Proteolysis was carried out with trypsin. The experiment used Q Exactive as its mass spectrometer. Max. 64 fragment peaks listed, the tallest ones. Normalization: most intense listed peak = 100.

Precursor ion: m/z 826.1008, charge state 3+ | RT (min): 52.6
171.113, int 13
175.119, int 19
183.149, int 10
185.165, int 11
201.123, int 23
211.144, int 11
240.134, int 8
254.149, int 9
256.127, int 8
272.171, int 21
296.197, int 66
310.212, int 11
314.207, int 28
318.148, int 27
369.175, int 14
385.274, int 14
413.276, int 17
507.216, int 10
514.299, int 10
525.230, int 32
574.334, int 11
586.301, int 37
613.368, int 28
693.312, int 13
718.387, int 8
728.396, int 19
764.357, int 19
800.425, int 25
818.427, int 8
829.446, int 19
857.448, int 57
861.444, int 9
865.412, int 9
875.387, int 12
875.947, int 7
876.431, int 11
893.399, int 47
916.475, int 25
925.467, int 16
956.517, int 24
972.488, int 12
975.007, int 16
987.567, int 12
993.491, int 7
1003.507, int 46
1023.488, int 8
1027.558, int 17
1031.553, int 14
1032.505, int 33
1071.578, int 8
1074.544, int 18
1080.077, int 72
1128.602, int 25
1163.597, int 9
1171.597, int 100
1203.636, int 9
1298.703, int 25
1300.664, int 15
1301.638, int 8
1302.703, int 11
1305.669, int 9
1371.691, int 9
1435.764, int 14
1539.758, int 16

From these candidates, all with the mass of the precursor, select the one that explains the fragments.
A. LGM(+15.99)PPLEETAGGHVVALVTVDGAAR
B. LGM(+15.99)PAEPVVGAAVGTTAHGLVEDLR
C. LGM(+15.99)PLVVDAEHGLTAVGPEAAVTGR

LGM(+15.99)PLVVDAEHGLTAVGPEAAVTGR, candidate C.

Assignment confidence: 99%
Interpreted peaks: 1080.077 = y22^2+ | 857.448 = y9 | 318.148 = b3 | 1298.703 = y14 | 916.475 = y19-18^2+ | 800.425 = y8 | 1128.602 = y12 | 956.517 = y10 | 175.119 = y1 | 1027.558 = y11 | 975.007 = y20^2+ | 925.467 = y19^2+ | 369.175 = internal PEAA | 1435.764 = y15 | 1031.553 = y21^2+ | 171.113 = b2 | 310.212 = internal PLV | 574.334 = y6 | 254.149 = b3-64 | 718.387 = y15^2+ | 818.427 = y17^2+ | 875.947 = y18^2+